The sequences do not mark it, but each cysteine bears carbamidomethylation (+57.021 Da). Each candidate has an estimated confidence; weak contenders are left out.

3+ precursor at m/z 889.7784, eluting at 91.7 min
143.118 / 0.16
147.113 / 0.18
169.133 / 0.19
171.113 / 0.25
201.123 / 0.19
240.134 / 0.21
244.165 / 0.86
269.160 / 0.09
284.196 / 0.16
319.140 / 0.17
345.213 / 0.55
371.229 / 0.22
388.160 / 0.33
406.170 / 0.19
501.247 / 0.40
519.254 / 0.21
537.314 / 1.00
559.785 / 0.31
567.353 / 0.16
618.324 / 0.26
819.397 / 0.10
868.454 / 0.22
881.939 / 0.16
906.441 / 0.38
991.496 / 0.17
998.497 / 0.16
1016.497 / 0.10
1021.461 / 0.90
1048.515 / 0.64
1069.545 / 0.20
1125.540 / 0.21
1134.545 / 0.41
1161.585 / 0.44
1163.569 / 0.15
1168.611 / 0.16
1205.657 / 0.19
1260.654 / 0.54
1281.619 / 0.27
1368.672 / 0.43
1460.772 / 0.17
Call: VALSPVTENSTSLSFLDSCNSLTPK
Posterior probability: 99%
Other possibilities: none found
PTMs: only the fixed ones
Elemental formula: C114H187N29O42S
Monoisotopic mass: 2666.3109 Da
Backbone bonds with an ion: 14 of 24
Annotated peaks:
mz,ion
143.118,a2
147.113,y1
171.113,b2
201.123,int. LS
244.165,y2
284.196,b3
345.213,y3
371.229,b4
567.353,b6
819.397,y7
906.441,y8
998.497,b10
1021.461,y9
1134.545,y10
1281.619,y11
1368.672,y12

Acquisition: Species of origin: Homo sapiens. Recorded for this sample: strain: NB4; material: cells; medium: RPMI-1640; method: label-free nanoLC-MS/MS, Q Exactive, Top10 HCD. Cleaved with trypsin. Dissociation method: HCD.